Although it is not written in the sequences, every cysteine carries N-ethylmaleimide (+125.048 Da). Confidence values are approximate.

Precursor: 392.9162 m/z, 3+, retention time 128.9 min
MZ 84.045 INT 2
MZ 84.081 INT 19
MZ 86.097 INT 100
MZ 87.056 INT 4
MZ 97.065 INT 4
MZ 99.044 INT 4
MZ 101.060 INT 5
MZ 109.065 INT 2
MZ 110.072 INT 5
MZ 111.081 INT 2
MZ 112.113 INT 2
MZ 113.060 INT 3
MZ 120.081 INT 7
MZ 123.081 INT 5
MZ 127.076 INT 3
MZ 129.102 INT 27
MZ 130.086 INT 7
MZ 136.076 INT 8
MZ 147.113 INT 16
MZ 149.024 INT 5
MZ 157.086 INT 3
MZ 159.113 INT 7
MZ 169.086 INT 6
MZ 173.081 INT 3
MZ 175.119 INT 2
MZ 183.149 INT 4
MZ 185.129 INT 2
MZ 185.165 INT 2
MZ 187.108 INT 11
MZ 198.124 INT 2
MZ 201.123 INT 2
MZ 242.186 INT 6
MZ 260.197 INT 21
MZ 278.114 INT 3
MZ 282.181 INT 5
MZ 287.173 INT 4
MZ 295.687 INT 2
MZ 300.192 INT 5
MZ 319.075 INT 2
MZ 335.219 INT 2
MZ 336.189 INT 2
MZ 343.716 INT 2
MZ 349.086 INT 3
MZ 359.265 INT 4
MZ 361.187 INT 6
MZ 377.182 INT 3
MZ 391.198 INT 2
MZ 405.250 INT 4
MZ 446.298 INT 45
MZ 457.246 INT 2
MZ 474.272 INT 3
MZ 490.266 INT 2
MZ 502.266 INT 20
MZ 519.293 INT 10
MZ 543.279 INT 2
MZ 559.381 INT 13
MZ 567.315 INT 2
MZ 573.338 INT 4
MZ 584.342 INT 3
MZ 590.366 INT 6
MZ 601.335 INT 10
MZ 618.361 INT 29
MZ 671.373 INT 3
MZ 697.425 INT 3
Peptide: KLYNVISVLK
ID confidence: 0.99
Not ruled out: none
Chemical formula: C56H97N13O14
Monoisotopic mass: 1175.7278 Da
Explained intensity: 77%
Bond coverage: 8 of 9
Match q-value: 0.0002
Measured neutral mass: 1175.727 Da
Fragment assignments: imm. K-NH3 at 84.081, imm. L/I at 86.097, imm. N at 87.056, y1-H2O at 129.102, y1-NH3 at 130.086, imm. Y at 136.076, y1 at 147.113, SV-CO internal at 159.113, SV internal at 187.108, IS internal at 201.123, b2 at 242.186, y2 at 260.197, YN internal at 278.114, VIS-H2O internal at 282.181, VIS internal at 300.192, y3 at 359.265, YNV internal at 377.182, LYN internal at 391.198, b3 at 405.250, y4 at 446.298, LYNV internal at 490.266, b4-NH3 at 502.266, b4 at 519.293, y5 at 559.381, a5 at 590.366, b5-NH3 at 601.335, b5 at 618.361

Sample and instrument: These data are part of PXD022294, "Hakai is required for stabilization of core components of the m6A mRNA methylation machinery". Sample species: Drosophila melanogaster. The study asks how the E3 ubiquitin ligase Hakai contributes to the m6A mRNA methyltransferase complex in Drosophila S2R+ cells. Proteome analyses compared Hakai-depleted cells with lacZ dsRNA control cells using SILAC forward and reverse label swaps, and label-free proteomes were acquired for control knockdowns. Recorded for this sample: strain: S2R+; material: cells; genotype: control knockdown (lacZ dsRNA). The proteins had been digested by trypsin. Which instrument and fragmentation? Q Exactive Plus and HCD.